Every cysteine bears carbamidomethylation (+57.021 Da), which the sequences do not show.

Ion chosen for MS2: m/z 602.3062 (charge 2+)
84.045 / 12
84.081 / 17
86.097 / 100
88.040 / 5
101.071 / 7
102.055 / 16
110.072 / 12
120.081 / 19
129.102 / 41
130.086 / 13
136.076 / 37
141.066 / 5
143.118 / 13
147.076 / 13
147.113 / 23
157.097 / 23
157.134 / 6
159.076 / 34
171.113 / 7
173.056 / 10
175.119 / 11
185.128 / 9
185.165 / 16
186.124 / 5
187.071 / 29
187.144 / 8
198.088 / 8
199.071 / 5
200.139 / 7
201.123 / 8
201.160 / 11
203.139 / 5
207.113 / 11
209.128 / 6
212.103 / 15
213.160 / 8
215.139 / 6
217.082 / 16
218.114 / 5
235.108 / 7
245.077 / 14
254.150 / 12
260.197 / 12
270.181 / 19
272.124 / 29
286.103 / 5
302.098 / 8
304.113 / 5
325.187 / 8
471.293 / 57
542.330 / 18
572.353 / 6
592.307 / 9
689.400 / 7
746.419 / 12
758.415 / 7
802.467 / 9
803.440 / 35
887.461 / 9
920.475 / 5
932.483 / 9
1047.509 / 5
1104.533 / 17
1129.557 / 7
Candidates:
  VGDEGGFAPNLK | very high
Modified residues: none | Formula: C53H82N14O18 | Calculated monoisotopic mass: 1202.5932 Da | Bond coverage: 10 of 11 | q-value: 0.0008 | Cleavage: one end was not made by the enzyme
Peaks accounted for:
| m/z | ion |
|---|---|
| 86.10 | imm L/I |
| 471.29 | y4 |
| 129.10 | a2 |
| 803.44 | y8 |
| 159.08 | int EG-CO |
| 187.07 | int EG |
| 272.12 | b3 |
| 157.10 | b2 |
| 147.11 | y1 |
| 120.08 | imm F |
| 542.33 | y5 |
| 84.08 | imm K-NH3 |
| 1104.53 | y11 |
| 102.06 | imm E |
| 217.08 | int DE-CO |
| 212.10 | int PN |
| 245.08 | int DE |
| 130.09 | y1-NH3 |
| 746.42 | y7 |
| 84.05 | imm E-H2O |
| 260.20 | y2 |
| 173.06 | int GD |
| 932.48 | y9 |
| 302.10 | int GDE |
| 325.19 | int PNL |
| 689.40 | y6 |
| 88.04 | imm D |
| 1047.51 | y10 |

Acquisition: The sample: organism: SEM1b microbial consortium (Ruminiclostridium thermocellum, Coprothermobacter proteolyticus, Methanothermobacter thermautotrophicus and others); material: cells from culture; medium: spruce cellulose medium; time: 38 h. The proteins were cleaved with trypsin. Peptides were fragmented with HCD and the spectra were recorded on Q Exactive.